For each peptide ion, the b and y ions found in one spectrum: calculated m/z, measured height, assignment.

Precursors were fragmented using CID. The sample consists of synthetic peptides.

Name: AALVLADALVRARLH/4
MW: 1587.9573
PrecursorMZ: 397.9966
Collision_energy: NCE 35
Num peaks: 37
142.425 2 y3^3
143.081 48 b2
156.077 12 y1
213.135 81 y3^2
218.138 1 y5^3
251.161 1 y6^3
256.166 38 b3
269.161 3 y2
288.856 3 y7^3
312.535 50 y8^3
350.877 66 y9^3
355.234 65 b4
374.556 116 y10^3
376.238 58 y6^2
412.251 171 y11^3
425.262 4 y3
432.780 55 y7^2
440.942 5 b13^3
445.274 266 y12^3
468.299 146 y8^2
468.318 146 b5
478.637 8 b14^3
482.968 999 y13^3
496.299 10 y4
506.647 83 y14^3
525.812 229 y9^2
539.355 13 b6
547.340 1 b11^2
561.331 158 y10^2
617.873 267 y11^2
654.382 12 b7
660.909 1 b13^2
667.407 46 y12^2
717.451 1 b14^2
725.419 8 b8
751.469 1 y6
838.503 1 b9

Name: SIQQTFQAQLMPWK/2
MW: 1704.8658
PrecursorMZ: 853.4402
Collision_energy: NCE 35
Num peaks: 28
329.182 28 b3
333.192 60 y2
430.245 999 y3
437.236 14 y7^2
457.241 32 b4
501.265 19 y8^2
558.288 85 b5
561.285 525 y4
574.800 41 y9^2
625.324 20 y10^2
674.369 191 y5
689.353 72 y11^2
705.357 87 b6
753.382 413 y12^2
802.428 230 y6
833.415 113 b7
873.465 328 y7
904.452 116 b8
1001.524 235 y8
1032.511 135 b9
1145.595 424 b10
1148.592 224 y9
1249.640 142 y10
1276.635 987 b11
1373.688 29 b12
1377.698 96 y11
1505.757 4 y12
1559.767 60 b13

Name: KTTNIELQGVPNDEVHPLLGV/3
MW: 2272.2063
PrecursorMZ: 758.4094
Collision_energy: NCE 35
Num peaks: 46
230.150 3 b2
288.192 15 y3
318.197 4 y6^2
331.198 4 b3
344.187 8 b6^2
401.276 14 y4
432.253 8 y8^2
445.241 22 b4
464.759 28 b8^2
493.269 105 b9^2
498.329 78 y5
542.803 344 b10^2
558.325 125 b5
591.330 37 b11^2
595.314 999 y11^2
635.388 92 y6
644.848 73 y12^2
648.351 41 b12^2
673.359 118 y13^2
687.367 88 b6
734.456 57 y7
737.388 180 y14^2
770.386 17 b14^2
793.930 67 y15^2
800.451 71 b7
819.920 50 b15^2
858.452 115 y16^2
863.499 43 y8
888.450 102 b16^2
928.510 110 b8
936.976 23 b17^2
978.525 44 y9
985.531 191 b9
993.518 142 b18^2
1022.539 20 y19^2
1050.060 245 b19^2
1078.571 103 b20^2
1084.600 727 b10
1092.568 25 y10
1181.652 12 b11
1189.621 961 y11
1288.690 5 y12
1295.695 2 b12
1345.711 24 y13
1410.722 1 b13
1539.765 1 b14

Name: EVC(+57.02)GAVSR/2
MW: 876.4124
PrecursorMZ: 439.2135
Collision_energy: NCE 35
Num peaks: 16
175.119 103 y1
229.118 76 b2
245.143 47 y5^2
262.151 999 y2
325.158 814 y6^2
361.219 767 y3
374.692 52 y7^2
389.149 73 b3
432.257 226 y4
446.170 18 b4
489.278 667 y5
517.208 56 b5
616.276 55 b6
649.309 309 y6
703.308 32 b7
748.377 7 y7

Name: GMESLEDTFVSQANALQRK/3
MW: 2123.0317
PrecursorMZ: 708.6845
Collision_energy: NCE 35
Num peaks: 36
216.140 1 y3^2
272.682 1 y4^2
303.214 2 y2
308.200 3 y5^2
318.112 33 b3
365.222 2 y6^2
400.741 5 y7^2
405.144 19 b4
431.272 4 y3
464.770 8 y8^2
508.286 48 y9^2
518.228 75 b5
544.357 7 y4
557.820 47 y10^2
615.394 7 y5
631.354 56 y11^2
647.271 47 b6
681.878 65 y12^2
729.437 4 y6
739.392 318 y13^2
762.297 9 b7
800.474 2 y7
803.913 999 y14^2
860.455 200 y15^2
863.345 8 b8
903.971 736 y16^2
928.532 2 y8
989.470 10 b18^2
1010.414 7 b9
1015.564 8 y9
1034.012 3 y18^2
1109.482 4 b10
1114.633 1 y10
1196.514 2 b11
1261.701 1 y11
1509.653 1 b14